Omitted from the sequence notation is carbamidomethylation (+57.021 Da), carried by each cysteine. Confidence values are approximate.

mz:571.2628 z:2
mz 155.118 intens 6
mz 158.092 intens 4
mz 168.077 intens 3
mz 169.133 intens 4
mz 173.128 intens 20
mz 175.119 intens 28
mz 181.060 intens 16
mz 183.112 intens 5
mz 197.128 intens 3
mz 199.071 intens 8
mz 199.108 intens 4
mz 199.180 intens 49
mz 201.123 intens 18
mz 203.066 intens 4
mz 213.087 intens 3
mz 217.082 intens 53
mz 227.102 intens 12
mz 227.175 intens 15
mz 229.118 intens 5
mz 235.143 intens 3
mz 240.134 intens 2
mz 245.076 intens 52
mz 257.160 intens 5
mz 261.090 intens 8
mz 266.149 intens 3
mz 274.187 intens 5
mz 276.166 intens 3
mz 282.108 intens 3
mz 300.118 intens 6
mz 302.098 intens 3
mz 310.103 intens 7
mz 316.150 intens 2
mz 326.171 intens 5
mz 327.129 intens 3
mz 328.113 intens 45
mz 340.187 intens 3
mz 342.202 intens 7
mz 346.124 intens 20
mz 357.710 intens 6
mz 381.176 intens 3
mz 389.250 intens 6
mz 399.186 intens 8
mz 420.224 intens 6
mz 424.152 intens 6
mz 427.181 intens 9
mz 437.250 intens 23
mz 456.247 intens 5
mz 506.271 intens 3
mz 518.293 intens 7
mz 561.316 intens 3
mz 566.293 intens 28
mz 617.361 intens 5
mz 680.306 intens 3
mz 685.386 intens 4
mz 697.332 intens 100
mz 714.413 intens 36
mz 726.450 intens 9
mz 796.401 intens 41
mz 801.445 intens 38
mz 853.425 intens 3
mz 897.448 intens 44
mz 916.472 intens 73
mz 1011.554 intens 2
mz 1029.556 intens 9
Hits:
1) DETVMEYVR [near certain]
Error: -0.9 ppm
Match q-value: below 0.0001
Peak assignments: 697.332 is y5, 217.082 is a2, 245.076 is b2, 328.113 is b3-H2O, 897.448 is y7, 796.401 is y6, 566.293 is y4, 175.119 is y1, 437.250 is y3, 173.128 is int TV-CO, 346.124 is b3, 201.123 is int TV, 427.181 is b4-H2O, 261.090 is int ME, 424.152 is int MEY, 420.224 is y3-NH3, 257.160 is y2-NH3, 183.112 is int TV-H2O, 274.187 is y2, 158.092 is y1-NH3, 680.306 is y5-NH3
Likely co-fragmented peptide: LLDSPVEITR/2 at m/z 571.82, with 227.175 is b2, 276.166 is y2, 342.202 is b3, 389.250 is y3, 518.293 is y4, 617.361 is y5, 714.413 is y6, 801.445 is y7, 916.472 is y8, 1029.556 is y9

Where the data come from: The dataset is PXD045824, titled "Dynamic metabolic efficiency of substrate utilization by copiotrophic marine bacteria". The study's record names Alteromonas macleodii and Ruegeria pomeroyi DSS-3. The protease here was trypsin. Spectrometer: Orbitrap Fusion.